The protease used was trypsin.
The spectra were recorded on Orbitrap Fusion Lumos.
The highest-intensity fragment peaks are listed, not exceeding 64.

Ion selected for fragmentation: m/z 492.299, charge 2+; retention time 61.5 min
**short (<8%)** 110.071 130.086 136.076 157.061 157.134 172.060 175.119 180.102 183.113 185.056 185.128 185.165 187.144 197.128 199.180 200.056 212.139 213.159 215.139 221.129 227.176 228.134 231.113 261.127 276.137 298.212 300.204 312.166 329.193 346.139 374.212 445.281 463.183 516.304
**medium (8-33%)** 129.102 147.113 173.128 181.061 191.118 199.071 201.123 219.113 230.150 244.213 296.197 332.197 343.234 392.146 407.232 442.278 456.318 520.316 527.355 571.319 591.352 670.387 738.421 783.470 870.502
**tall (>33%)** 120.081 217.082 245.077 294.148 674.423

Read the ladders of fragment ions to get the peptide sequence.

The neutral mass of the precursor (m/z 492.299, 2+) is 982.583 Da.

y ions: C-terminus first, starting mass water plus a proton (19.018):
y1 175.119: +156.101 = R
y3 329.193: +154.074 = a mass that would fit G + P
y4 442.278: +113.085 = L/I
y5 571.319: +129.041 = E
y6 670.387: +99.068 = V
y7 783.470: +113.083 = L/I
y8 870.502: +87.032 = S
MH+ minus the last y ion: 113.09 = L/I

Putting the steps together: LSLVEL<154.074>R. This is not a full sequence. L = Leu or Ile.

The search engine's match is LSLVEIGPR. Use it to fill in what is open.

154.074 = GP (calculated 154.074)
The whole peptide comes to 982.581 Da, against 982.583 measured.

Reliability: 99%
Labelled peaks: y1 (175.119) | y3 (329.193) | y4 (442.278) | y5 (571.319) | y6 (670.387) | y7 (783.470) | y8 (870.502) | b2 (201.123) | y3-17 (312.166) | b2-18 (183.113) | b3-18 (296.197) | a2 (173.128)
Probably mixed in: DEFALLM[Oxidation]K (2+, m/z 491.75): y1 (147.113) | b2 (245.077) | y2 (294.148) | b3 (392.146) | y3 (407.232) | b4 (463.183) | y4 (520.316) | y5 (591.352) | y6 (738.421)